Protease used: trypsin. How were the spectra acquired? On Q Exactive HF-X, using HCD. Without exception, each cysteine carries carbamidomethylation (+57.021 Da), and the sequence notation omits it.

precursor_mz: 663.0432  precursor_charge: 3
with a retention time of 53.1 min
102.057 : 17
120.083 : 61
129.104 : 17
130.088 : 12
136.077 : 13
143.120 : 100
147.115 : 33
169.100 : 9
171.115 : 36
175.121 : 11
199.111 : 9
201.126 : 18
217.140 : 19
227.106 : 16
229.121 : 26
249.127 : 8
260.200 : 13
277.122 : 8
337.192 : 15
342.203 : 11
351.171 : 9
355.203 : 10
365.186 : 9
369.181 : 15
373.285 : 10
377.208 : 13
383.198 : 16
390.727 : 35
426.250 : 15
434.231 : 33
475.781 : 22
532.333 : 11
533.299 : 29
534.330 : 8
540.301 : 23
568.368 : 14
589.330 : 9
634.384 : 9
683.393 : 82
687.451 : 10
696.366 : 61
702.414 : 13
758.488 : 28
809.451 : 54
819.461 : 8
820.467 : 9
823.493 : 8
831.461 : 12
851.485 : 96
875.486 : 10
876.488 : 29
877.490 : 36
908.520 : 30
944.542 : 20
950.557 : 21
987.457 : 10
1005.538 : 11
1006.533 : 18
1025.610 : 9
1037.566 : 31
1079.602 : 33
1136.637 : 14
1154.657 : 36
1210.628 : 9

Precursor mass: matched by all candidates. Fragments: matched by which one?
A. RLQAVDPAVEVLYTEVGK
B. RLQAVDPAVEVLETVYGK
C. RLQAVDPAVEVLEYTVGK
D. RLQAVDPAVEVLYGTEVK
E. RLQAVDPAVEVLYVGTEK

E, peptide RLQAVDPAVEVLYVGTEK.

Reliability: 99%
Interpreted peaks:
imm(E) 102.06
y1-H2O 129.10
y1-NH3 130.09
imm(Y) 136.08
internal AV-CO 143.12
y1 147.12
internal PA 169.10
internal AV 171.12
internal VE-CO 201.13
internal VE 229.12
b6^2+ 342.20
y3 377.21
internal AVDP 383.20
b7^2+ 390.73
b8^2+ 426.25
y4 434.23
b9^2+ 475.78
y5 533.30
b10^2+ 540.30
b5 568.37
b6 683.39
y6 696.37
y7 809.45
a8 823.49
b8 851.49
y8 908.52
b9 950.56
y9 1037.57
b10 1079.60
y10 1136.64